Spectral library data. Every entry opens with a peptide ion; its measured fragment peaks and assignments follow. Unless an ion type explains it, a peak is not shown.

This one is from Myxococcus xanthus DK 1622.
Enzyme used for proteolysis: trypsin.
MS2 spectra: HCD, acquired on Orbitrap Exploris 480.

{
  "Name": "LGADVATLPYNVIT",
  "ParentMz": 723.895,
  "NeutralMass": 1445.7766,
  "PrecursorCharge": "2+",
  "peaks": [[357.175, 29, "b4"], [375.167, 100, "int PYN"], [456.247, 24, "b5"], [527.287, 22, "b6"], [587.324, 54, "int PYNVI"], [610.323, 33, "b7-H2O"], [628.328, 36, "b7"], [706.379, 39, "y6"], [741.414, 82, "b8"], [1115.587, 57, "b11"], [1205.660, 28, "y11"], [1214.637, 47, "b12"]]
}
How sure: 0.99

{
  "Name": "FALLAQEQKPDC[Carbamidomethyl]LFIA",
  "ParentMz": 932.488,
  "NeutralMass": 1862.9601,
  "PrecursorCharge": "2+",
  "peaks": [[332.197, 100, "b3"], [369.249, 13, "int ALLA"], [445.284, 32, "b4"], [516.308, 31, "b5"], [633.272, 26, "int PDC[Carbamidomethyl]LF"], [644.372, 22, "b6"], [701.345, 28, "b12++"], [757.887, 14, "b13++"], [758.378, 26, "y13-NH3++"], [773.408, 27, "b7"], [835.404, 13, "y7"], [901.475, 27, "b8"], [963.488, 19, "y8"], [1220.584, 15, "y10"], [1330.646, 17, "y11-H2O"], [1331.649, 26, "y11-NH3"], [1348.655, 22, "y11"], [1419.700, 26, "y12"], [1514.758, 18, "b13"], [1515.779, 20, "y13-NH3"]]
}
How sure: 0.99